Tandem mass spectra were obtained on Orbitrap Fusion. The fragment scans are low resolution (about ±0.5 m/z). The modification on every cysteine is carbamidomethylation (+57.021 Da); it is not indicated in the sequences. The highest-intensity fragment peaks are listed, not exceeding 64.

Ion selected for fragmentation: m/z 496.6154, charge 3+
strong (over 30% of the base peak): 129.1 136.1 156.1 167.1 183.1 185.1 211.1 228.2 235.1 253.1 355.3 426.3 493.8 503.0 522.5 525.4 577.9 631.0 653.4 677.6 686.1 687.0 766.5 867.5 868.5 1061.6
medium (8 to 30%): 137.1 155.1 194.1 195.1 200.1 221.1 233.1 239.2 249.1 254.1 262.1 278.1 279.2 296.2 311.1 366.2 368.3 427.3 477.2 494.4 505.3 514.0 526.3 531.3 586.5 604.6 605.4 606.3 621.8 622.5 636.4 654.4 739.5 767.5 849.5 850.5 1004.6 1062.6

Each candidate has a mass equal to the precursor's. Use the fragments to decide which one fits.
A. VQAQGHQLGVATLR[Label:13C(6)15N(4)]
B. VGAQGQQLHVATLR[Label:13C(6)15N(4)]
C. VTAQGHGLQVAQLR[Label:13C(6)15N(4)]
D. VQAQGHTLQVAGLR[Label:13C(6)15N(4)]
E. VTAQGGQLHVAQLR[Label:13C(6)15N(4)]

Which one? D, VQAQGHTLQVAGLR[Label:13C(6)15N(4)].

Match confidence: 0.99
Interpreted peaks: 867.5 -> y8, 766.5 -> y7, 653.4 -> y6, 426.3 -> y4, 525.4 -> y5, 868.5 -> y8 iso1, 1061.6 -> y10, 228.2 -> b2, 185.1 -> y1, 631.0 -> y12++, 211.1 -> b2-NH3, 167.1 -> y1-H2O, 503.0 -> y9++, 355.3 -> y3, 200.1 -> a2, 767.5 -> y7 iso1, 1004.6 -> y9, 636.4 -> y6-NH3, 654.4 -> y6 iso1, 526.3 -> y5 iso1, 311.1 -> b6++, 531.3 -> y10++, 849.5 -> y8-H2O